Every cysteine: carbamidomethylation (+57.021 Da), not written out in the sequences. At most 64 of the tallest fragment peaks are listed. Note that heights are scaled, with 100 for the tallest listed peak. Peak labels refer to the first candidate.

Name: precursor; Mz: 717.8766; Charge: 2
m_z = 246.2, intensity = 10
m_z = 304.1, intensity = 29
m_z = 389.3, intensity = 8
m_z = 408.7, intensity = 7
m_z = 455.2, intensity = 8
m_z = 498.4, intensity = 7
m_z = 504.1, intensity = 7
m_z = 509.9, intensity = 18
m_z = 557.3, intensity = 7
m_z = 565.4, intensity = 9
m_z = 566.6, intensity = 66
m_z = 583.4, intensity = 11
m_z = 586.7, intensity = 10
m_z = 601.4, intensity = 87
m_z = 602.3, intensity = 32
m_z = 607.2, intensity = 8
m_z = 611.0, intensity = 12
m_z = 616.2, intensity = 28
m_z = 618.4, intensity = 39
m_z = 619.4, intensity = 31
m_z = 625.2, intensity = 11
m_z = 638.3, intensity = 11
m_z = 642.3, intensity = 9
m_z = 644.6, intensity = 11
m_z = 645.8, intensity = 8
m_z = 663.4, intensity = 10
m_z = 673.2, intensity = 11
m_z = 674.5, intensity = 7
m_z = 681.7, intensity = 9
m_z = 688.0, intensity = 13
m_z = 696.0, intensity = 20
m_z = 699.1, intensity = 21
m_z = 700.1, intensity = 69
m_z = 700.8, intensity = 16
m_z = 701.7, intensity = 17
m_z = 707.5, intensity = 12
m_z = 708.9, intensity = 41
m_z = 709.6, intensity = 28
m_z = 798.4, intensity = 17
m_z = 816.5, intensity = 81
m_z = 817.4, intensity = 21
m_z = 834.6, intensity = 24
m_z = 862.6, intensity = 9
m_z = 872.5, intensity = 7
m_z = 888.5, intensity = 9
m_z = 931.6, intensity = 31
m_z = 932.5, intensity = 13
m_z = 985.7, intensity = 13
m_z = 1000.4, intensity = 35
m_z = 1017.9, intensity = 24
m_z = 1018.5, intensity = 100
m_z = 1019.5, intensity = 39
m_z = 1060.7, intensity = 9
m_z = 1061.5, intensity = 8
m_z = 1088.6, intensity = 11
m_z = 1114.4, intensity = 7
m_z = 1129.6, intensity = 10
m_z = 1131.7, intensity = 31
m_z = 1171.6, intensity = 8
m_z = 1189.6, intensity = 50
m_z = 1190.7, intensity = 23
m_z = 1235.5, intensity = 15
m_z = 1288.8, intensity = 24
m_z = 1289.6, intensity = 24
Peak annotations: 246.2: y2; 304.1: b3; 389.3: a4; 509.9: y9++; 557.3: y10-H2O++; 566.6: y10++; 583.4: y5-H2O; 601.4: y5; 602.3: y5 iso1; 616.2: y11++; 644.6: y12++; 708.9: precursor-H2O++; 816.5: y7; 834.6: b8; 931.6: y8; 932.5: y8 iso1; 1018.5: y9; 1019.5: y9 iso1; 1060.7: b10; 1131.7: y10; 1171.6: b11-H2O; 1189.6: b11; 1190.7: b11 iso1; 1288.8: b12; 1289.6: b12 iso1
Proposed sequence: FGVLSDSKPEEVK, high
Modified residues: none
Calculated mass: 1433.7402 Da
Explained intensity: 58%
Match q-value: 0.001
From protein: Nuclear pore complex protein Nup153 (Nup153, E9Q3G8)
Species: Mus musculus
Neutral mass: 1433.739 Da
Order not shown by the fragments: S7-K8, P9-E10

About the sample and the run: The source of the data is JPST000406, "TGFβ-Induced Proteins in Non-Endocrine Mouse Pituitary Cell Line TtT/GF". The sample was obtained from Mus musculus. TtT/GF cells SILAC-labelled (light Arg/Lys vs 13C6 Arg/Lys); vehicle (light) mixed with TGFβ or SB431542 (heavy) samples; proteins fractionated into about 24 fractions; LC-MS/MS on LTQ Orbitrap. Experimental condition: strain: TtT/GF; material: cultured cells; silac mix: vehicle (light) and TGFβ (heavy); fraction: fraction 4. The protein sample was treated with trypsin for digestion. Data acquired on LTQ Orbitrap. Low-resolution MS/MS; allow 0.5 m/z on fragment masses.